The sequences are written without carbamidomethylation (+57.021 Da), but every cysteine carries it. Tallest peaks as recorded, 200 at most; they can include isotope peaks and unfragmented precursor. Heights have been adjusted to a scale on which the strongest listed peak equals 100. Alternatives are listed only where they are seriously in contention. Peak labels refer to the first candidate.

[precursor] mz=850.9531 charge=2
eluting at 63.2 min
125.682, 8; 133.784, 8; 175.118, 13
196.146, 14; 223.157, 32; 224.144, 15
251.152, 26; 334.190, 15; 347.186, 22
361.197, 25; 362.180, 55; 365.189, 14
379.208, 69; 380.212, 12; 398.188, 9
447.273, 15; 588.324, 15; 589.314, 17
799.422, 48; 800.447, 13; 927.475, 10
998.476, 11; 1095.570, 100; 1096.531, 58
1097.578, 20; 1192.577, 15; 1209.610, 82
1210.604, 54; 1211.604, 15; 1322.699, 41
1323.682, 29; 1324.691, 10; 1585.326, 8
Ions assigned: {"175.118": "y1 +R", "588.324": "y4 +WIN", "799.422": "y6 +PN", "927.475": "y7 +Q", "1095.570": "y9 +PA", "1209.610": "y10 +N", "1322.699": "y11 +I", "379.208": "b3 +QLH", "1192.577": "y10-NH3", "224.144": "b2-H2O", "361.197": "b3-H2O", "362.180": "b3-NH3", "589.314": "b5-NH3", "380.212": "b3 isotope", "1210.604": "y10 isotope", "1211.604": "y10 2nd isotope"}
Leading candidate: QLHINPAQPNWINR (prob. 99%)
Precursor error: +0.6 ppm; Backbone bonds with an ion: 7 of 13; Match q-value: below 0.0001; From protein: Probable transketolase (tkt, P22976); Position in protein: 42-55; Species: Streptococcus pneumoniae; Measured neutral mass: 1699.892 Da; Order not shown by the fragments: Q1-H3, P6-A7, P9-N10, W11-N13

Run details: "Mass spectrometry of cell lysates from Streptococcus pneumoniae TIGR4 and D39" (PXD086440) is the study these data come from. The study covers Streptococcus pneumoniae TIGR4 and Streptococcus pneumoniae D39. Digestion: trypsin. Spectra from Q Exactive HF.